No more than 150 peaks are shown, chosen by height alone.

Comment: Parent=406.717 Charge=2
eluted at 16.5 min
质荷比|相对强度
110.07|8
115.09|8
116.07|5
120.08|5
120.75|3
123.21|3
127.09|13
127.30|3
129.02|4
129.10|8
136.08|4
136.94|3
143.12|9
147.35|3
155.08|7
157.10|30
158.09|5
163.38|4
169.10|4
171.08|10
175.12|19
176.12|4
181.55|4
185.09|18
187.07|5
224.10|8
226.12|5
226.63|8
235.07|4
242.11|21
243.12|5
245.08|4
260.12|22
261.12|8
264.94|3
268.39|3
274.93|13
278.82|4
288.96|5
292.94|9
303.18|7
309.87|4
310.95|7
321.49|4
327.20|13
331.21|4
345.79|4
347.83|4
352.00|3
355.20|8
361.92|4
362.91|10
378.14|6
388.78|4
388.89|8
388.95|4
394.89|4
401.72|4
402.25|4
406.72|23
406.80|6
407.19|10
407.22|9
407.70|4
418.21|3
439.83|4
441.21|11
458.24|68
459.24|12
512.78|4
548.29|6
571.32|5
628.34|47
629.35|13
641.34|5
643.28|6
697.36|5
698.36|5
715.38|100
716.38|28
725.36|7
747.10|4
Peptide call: PSGLPGER
How sure: 0.99
Modifications: none; Share of listed intensity explained: 60%; Measured neutral mass: 811.419 Da; Termini: one end was not made by the enzyme
Ions assigned:
  127.09 PG-28 internal
  155.08 PG internal
  157.10 a2
  158.09 y1-17
  175.12 y1
  176.12 y1 13C
  185.09 b2
  187.07 GE internal
  224.10 b3-18
  242.11 b3
  243.12 b3 13C
  327.20 a4
  355.20 b4
  406.72 p^2+
  407.22 p^2+ 13C
  441.21 y4-17
  458.24 y4
  459.24 y4 13C
  571.32 y5
  628.34 y6
  629.35 y6 13C
  697.36 y7-18
  715.38 y7
  716.38 y7 13C

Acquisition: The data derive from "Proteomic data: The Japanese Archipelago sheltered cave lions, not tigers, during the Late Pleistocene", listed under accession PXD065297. Conditions of this sample: organism: Panthera leo; material: bone; setting: modern museum specimen; extract: ammonium bicarbonate extraction, trypsin digestion. Digest: trypsin. Peptides were fragmented with HCD and the spectra were recorded on Orbitrap Exploris 480.